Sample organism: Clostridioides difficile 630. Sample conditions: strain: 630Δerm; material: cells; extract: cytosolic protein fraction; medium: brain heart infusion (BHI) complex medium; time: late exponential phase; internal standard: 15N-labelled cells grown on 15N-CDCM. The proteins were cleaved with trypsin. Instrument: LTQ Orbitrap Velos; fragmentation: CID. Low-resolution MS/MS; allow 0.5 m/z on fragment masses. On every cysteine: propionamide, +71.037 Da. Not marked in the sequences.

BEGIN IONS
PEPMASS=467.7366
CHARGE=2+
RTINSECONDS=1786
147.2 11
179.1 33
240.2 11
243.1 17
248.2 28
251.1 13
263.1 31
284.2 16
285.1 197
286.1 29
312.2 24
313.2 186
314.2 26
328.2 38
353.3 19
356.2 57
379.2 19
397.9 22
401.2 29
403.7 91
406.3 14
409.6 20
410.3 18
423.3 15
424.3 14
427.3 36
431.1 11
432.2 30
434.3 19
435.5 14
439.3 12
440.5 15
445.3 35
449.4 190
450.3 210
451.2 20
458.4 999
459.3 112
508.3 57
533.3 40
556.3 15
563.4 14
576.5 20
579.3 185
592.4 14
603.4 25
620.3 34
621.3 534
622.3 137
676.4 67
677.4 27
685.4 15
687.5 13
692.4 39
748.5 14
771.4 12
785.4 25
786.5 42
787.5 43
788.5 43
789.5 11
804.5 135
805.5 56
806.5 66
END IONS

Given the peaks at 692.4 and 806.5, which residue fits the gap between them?
The spacing of 114.1 matches asparagine (N), whose residue mass is 114.0.

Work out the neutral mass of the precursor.
933.459 Da, found by subtracting 1.00728 from the m/z and multiplying the difference by 2.

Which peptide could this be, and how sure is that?
GANLAEMTK, 99%

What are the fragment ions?
248.2 [y2], 328.2 [a4], 356.2 [b4], 403.7 [y7++], 427.3 [b5], 458.4 [p-H2O++], 508.3 [y4], 579.3 [y5], 692.4 [y6], 806.5 [y7]

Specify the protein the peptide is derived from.
Pyruvate, phosphate dikinase (ppdK, Q181Z4), residues 24 to 32.